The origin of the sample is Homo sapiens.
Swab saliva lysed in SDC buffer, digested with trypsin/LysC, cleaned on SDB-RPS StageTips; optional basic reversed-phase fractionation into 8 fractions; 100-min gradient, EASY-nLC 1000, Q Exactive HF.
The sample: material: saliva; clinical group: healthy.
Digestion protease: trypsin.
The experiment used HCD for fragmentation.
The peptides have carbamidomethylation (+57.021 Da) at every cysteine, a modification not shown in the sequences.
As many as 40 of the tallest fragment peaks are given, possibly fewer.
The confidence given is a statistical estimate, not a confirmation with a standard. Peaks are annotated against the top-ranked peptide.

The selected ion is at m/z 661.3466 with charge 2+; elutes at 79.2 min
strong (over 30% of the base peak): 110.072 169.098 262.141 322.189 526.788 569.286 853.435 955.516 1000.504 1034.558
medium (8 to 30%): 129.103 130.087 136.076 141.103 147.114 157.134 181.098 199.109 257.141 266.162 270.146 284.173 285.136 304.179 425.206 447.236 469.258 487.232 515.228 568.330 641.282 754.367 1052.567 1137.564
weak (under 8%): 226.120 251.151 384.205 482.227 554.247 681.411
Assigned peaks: y1 at 147.114; y2 at 262.141; y3 at 425.206; y4 at 554.247; y5 at 641.282; y6 at 754.367; y7 at 853.435; y8 at 1000.504; y9 at 1137.564; y9²⁺ at 569.286; b3 at 322.189; b4 at 469.258; b5 at 568.330; b6 at 681.411; y1-H2O at 129.103; y1-NH3 at 130.087; b3-H2O at 304.179; a2 at 157.134; int. LH at 251.151; int. HF-CO at 257.141; int. HF at 285.136; int. HFV at 384.205; imm(H) at 110.072; imm(Y) at 136.076
Peptide: ALHFVISEYN[Deamidated]K
Confidence: 99%
Modified residues: deamidation on N10; Elemental formula: C62H92N14O18; Calculated monoisotopic mass: 1320.6714 Da; Intensity explained: 64%; Backbone bonds with an ion: 9 of 10; Protein's organism: Homo sapiens; Measured neutral mass: 1320.679 Da